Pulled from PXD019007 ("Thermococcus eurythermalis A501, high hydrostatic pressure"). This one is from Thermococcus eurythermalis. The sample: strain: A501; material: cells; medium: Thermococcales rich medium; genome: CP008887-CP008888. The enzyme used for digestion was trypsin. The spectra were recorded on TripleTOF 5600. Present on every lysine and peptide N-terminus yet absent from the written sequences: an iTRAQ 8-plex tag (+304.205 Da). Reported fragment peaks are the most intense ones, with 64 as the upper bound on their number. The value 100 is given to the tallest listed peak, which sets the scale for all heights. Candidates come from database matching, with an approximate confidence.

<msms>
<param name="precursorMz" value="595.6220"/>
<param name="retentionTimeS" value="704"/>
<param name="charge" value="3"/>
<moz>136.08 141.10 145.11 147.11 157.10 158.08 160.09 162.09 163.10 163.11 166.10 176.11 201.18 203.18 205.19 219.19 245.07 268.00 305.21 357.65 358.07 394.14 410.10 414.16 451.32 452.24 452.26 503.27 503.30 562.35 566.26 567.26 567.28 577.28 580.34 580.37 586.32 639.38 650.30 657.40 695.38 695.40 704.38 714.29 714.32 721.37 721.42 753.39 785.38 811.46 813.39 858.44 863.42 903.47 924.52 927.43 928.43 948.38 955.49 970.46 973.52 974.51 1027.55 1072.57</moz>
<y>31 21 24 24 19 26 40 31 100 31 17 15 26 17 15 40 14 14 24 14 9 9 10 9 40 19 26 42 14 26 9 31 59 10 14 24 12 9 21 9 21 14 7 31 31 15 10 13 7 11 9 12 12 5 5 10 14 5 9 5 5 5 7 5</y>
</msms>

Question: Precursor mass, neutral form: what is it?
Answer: First m/z − 1.00728, then × 3: 1783.844 Da.

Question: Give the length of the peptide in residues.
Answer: The peptide is 9 residues long.

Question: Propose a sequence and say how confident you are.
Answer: M[Oxidation]DM[Oxidation]VNYDEK (99%)

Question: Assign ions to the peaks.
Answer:
136.08	imm(Y)
451.32	y1+
452.24	b1+
562.35	y2-H2O+
567.28	b2+
580.37	y2+
695.38	y3+
714.32	b3+
813.39	b4+
858.44	y4+
927.43	b5+

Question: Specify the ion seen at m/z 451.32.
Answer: The peak at m/z 451.32 is y1+: the last residue (K), charge 1+.